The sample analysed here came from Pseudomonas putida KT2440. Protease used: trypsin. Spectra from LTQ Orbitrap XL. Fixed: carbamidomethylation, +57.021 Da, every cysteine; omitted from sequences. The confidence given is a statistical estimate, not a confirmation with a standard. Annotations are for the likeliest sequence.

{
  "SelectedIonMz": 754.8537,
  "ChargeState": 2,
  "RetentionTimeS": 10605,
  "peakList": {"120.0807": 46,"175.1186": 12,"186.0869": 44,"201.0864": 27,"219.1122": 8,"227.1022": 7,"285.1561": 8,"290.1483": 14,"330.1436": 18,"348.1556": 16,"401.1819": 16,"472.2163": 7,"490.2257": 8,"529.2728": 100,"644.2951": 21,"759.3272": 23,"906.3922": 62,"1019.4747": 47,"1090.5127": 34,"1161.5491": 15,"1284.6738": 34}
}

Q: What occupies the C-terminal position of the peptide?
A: The residue is arginine (R).

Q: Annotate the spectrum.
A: 175.1186 (y1), 529.2728 (y4), 644.2951 (y5), 759.3272 (y6), 906.3922 (y7), 1019.4747 (y8), 1090.5127 (y9), 1161.5491 (y10), 201.0864 (b2), 348.1556 (b3), 490.2257 (b5), 330.1436 (b3-H2O), 401.1819 (b4-H2O), 472.2163 (b5-H2O), 219.1122 (internal AF), 290.1483 (internal AFA), 120.0807 (imm F)

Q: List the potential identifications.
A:
1. EAFAALFDDPQER (prob. 0.99)